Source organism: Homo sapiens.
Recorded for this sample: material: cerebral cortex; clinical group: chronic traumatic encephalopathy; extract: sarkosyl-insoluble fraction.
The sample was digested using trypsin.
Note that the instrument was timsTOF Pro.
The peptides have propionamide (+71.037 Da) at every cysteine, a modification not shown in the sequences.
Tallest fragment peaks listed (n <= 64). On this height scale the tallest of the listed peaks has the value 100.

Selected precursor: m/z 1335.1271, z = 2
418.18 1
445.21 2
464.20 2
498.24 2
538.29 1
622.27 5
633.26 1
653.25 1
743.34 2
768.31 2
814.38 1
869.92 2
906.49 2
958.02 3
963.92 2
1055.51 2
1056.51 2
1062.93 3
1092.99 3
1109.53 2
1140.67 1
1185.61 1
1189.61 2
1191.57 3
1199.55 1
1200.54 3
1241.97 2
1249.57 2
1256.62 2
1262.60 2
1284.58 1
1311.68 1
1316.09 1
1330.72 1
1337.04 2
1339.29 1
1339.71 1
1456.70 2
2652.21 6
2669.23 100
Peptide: SAMGAGFCYINDLTVIQSTQGMYK
How sure: 0.60
Measured neutral mass: 2668.240 Da
Identified fragments: 418.18: b5, 498.24: y4, 622.27: b7, 814.38: y7, 1055.51: y9, 1056.51: y9 M+1